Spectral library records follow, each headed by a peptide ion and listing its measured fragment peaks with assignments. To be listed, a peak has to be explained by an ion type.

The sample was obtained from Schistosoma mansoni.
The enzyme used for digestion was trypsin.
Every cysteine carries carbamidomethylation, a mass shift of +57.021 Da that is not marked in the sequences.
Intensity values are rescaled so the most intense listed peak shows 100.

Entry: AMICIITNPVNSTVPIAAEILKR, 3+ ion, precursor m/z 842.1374
175.119	5	y1
197.129	2	int PV
199.181	6	int II-CO
203.085	8	b2
216.098	2	int TN
227.175	6	int II
246.127	5	int IC-CO
274.122	8	int IC
311.171	8	int NPV
316.169	4	b3
387.206	4	int ICI
398.204	2	int PVNS
476.199	5	b4
529.381	2	y4
729.461	4	y6
800.499	9	y7
913.580	3	y8
993.612	2	y9-NH3
1010.637	100	y9
1109.702	12	y10
1210.749	9	y11
1297.785	10	y12
1394.804	2	y13-NH3
1411.829	20	y13
1510.893	3	y14
1607.946	18	y15
Estimated confidence: 0.99